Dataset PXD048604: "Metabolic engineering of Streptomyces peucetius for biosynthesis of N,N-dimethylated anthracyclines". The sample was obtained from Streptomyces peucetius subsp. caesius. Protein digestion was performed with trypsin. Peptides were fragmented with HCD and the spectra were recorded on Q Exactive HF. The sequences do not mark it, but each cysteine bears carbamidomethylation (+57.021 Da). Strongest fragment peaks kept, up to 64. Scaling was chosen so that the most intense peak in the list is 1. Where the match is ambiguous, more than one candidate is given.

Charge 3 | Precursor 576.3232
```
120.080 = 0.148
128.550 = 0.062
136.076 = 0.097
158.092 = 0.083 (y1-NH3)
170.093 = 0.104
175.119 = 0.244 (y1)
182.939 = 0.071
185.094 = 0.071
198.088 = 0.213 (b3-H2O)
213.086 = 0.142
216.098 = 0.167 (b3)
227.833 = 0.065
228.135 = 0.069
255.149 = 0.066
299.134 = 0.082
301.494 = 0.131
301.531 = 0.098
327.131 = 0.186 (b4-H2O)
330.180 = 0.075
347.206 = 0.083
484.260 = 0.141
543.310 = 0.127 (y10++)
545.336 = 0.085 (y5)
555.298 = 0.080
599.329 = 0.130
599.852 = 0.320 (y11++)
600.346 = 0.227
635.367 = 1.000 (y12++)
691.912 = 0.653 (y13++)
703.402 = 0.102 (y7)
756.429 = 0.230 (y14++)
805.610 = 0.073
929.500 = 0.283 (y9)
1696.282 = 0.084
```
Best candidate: GGTELALRPEGTASVLR
Estimated probability: 0.99
Molecular formula: C73H127N23O25
Theoretical neutral mass: 1725.9373 Da
Precursor error: +6.0 ppm
Bonds covered: 9 of 16
Measured neutral mass: 1725.948 Da
Order not fixed by the main ion series: G1-T3, P9-E10, G11-T12, A13-L16